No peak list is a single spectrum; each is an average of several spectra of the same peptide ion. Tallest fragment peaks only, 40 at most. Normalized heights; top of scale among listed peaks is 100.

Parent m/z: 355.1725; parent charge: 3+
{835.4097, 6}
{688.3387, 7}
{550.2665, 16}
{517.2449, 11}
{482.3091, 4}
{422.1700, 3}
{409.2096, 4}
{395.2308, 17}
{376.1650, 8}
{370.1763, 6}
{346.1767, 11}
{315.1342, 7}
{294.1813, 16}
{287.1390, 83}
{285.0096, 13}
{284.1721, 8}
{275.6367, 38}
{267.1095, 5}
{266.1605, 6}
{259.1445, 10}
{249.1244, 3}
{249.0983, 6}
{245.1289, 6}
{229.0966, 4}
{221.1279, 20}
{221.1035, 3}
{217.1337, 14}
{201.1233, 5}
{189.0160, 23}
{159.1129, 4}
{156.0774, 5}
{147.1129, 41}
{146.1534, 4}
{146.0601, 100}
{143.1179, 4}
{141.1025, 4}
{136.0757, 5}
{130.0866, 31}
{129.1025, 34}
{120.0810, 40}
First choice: MPFFEQHK
Est. probability: 98%
Other candidates: -
PTMs: none
Elemental formula: C50H70N12O12S
Matched intensity: 30%
Bond coverage: 4 of 7
Protein match: Protein/nucleic acid deglycase 1 (hchA, P31658)
Order not fixed by the main ion series: M1-P2, F4-Q6
Fragment assignments:
{835.4097, 6} "y6"
{688.3387, 7} "y5"
{550.2665, 16} "none"
{517.2449, 11} "none"
{482.3091, 4} "none"
{422.1700, 3} "none"
{409.2096, 4} "y6-H2O(2+)"
{395.2308, 17} "none"
{376.1650, 8} "b3"
{370.1763, 6} "none"
{346.1767, 11} "none"
{315.1342, 7} "none"
{294.1813, 16} "none"
{287.1390, 83} "none"
{285.0096, 13} "none"
{284.1721, 8} "y2"
{275.6367, 38} "none"
{267.1095, 5} "none"
{266.1605, 6} "y2-H2O"
{259.1445, 10} "none"
{249.1244, 3} "none"
{249.0983, 6} "none"
{245.1289, 6} "none"
{229.0966, 4} "b2"
{221.1279, 20} "none"
{221.1035, 3} "none"
{217.1337, 14} "none"
{201.1233, 5} "none"
{189.0160, 23} "none"
{159.1129, 4} "none"
{156.0774, 5} "none"
{147.1129, 41} "y1"
{146.1534, 4} "none"
{146.0601, 100} "none"
{143.1179, 4} "none"
{141.1025, 4} "none"
{136.0757, 5} "none"
{130.0866, 31} "y1-NH3"
{129.1025, 34} "y1-H2O"
{120.0810, 40} "immonium F"

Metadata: In terms of species, the sample is from Escherichia coli. The fragments were produced by HCD.